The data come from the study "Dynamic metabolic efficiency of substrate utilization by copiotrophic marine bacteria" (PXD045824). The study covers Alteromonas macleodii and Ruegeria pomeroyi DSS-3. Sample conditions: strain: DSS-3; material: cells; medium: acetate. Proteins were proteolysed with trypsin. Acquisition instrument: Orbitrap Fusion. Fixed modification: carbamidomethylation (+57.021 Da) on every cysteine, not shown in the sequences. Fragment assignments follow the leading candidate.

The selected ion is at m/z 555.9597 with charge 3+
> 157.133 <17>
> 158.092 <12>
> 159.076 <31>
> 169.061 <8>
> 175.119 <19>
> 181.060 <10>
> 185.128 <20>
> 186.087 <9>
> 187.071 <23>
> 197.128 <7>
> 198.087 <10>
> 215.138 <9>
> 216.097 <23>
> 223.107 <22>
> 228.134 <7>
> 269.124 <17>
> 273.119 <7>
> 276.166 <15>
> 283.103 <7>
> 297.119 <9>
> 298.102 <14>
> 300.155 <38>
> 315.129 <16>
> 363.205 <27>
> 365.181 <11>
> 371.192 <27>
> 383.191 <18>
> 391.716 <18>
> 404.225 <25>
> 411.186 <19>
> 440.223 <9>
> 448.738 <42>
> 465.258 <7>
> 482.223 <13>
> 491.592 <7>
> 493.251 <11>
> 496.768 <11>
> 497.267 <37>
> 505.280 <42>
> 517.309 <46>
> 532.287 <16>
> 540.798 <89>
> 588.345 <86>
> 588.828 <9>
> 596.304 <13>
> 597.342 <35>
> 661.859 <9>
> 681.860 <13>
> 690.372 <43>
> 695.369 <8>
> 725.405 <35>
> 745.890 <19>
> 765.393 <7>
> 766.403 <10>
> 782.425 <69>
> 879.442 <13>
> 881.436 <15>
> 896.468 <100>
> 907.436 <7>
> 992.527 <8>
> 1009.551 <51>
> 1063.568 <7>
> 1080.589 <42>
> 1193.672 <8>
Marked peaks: 175.12 [y1], 276.17 [y2], 404.23 [y3], 517.31 [y4], 588.35 [y5], 725.41 [y6], 363.21 [y6++], 782.43 [y7], 391.72 [y7++], 896.47 [y8], 448.74 [y8++], 1009.55 [y9], 505.28 [y9++], 1080.59 [y10], 540.80 [y10++], 1193.67 [y11], 597.34 [y11++], 661.86 [y12++], 690.37 [y13++], 159.08 [b2], 158.09 [y1-NH3], 765.39 [y7-NH3], 879.44 [y8-NH3], 440.22 [y8-NH3++], 992.53 [y9-NH3], 496.77 [y9-NH3++], 1063.57 [y10-NH3], 532.29 [y10-NH3++], 588.83 [y11-NH3++], 681.86 [y13-NH3++], 745.89 [y14-NH3++], 269.12 [b3-H2O], 157.13 [IA-CO internal], 169.06 [GE-H2O internal], 185.13 [IA internal], 186.09 [QG internal], 187.07 [GE internal], 198.09 [SQ-H2O internal], 216.10 [SQ internal], 228.13 [LN internal], 273.12 [SQG internal], 297.12 [QGE-H2O internal], 300.16 [GEI internal], 315.13 [QGE internal], 371.19 [GEIA internal]
Peptide: ASQGEIALNGHALQTR (confidence 0.99)
Modified residues: none; Theoretical neutral mass: 1664.8594 Da; Bonds covered: 14 of 15; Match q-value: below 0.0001; Protein: Pyruvate carboxylase (pyc, Q5LU87); Organism: Ruegeria pomeroyi; Neutral mass: 1664.857 Da; Residues whose order the peaks leave open: A1-S2